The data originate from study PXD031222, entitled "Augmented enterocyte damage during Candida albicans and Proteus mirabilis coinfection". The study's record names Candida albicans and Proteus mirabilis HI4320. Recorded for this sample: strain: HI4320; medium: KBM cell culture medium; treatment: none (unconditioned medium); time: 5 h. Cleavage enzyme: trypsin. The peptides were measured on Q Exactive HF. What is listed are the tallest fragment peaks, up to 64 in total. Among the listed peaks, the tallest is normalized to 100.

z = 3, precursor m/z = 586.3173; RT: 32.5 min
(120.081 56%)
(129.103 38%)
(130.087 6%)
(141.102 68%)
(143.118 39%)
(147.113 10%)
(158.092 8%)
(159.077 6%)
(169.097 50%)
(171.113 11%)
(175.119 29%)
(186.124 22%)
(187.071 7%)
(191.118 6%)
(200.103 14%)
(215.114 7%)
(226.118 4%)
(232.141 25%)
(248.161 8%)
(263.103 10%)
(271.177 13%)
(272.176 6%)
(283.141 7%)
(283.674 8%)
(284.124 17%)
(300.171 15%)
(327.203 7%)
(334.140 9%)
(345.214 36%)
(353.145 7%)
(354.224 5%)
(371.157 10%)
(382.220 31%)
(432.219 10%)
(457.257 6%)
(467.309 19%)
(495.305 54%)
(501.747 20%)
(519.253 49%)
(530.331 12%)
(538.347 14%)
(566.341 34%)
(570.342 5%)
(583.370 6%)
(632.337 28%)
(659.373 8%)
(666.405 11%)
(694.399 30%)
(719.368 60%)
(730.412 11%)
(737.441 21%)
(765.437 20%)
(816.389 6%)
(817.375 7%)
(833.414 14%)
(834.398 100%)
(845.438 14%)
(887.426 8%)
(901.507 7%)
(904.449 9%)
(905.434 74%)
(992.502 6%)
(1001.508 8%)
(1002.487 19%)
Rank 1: RGPAIAQAFDAEGKPTK
Certainty: 0.99
Next best: none close
Modified residues: none; Elemental formula: C77H125N23O24; Bond coverage: 12 of 16
Peaks accounted for:
120.081,immonium F
129.103,y1-H2O
130.087,y1-NH3
147.113,y1
226.118,internal-GPA
248.161,y2
283.674,b6(2+)
327.203,y3-H2O
334.140,internal-AFD
345.214,y3
354.224,a4
382.220,b4
467.309,a5
495.305,b5
530.331,y5
538.347,a6
566.341,b6
659.373,y6
666.405,a7
694.399,b7
730.412,y7
737.441,a8
765.437,b8
845.438,y8
992.502,y9